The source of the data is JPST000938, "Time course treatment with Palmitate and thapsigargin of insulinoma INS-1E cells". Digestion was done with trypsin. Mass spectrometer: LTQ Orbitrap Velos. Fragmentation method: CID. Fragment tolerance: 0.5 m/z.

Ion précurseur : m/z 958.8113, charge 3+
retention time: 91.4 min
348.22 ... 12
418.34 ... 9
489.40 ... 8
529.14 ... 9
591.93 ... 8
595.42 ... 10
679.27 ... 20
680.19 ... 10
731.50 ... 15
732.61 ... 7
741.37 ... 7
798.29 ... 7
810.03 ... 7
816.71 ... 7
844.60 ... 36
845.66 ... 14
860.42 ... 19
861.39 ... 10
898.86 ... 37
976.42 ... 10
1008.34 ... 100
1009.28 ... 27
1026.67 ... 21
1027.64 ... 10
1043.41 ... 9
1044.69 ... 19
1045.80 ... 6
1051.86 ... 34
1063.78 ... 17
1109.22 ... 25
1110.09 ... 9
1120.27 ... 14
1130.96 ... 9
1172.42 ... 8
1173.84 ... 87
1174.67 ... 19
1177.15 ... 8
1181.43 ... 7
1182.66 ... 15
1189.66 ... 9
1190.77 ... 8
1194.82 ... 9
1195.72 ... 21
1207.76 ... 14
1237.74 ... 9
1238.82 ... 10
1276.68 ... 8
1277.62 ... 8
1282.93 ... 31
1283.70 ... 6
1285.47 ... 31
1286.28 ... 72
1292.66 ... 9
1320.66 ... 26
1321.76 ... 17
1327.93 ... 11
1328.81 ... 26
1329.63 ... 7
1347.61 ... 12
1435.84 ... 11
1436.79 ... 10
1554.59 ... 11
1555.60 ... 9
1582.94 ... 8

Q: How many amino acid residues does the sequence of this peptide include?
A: The peptide is 18 residues long.

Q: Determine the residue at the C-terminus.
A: The residue is tyrosine (Y).

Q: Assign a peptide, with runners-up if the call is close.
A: [iTRAQ8plex]-LAQNILSYLDM[Oxidation]K[iTRAQ8plex]SDEW[Dioxidation]EY
Est. probability: 90%

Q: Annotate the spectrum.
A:
418.34  b1
489.40  b2
529.14  y3
731.50  b4
732.61  b4 M+1
844.60  b5
845.66  b5 M+1
860.42  y6
861.39  y6 M+1
1008.34  b12^2
1026.67  b7-H2O
1044.69  b7
1045.80  b7 M+1
1051.86  b13^2
1063.78  y14-H2O^2
1109.22  b14^2
1173.84  b15^2
1189.66  b8-H2O
1207.76  b8
1282.93  b16^2
1292.66  y7
1347.61  b17^2
1435.84  b10
1436.79  b10 M+1
1554.59  y9
1555.60  y9 M+1
1582.94  b11

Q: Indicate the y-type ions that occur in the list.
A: y3, y6, y7 and y9.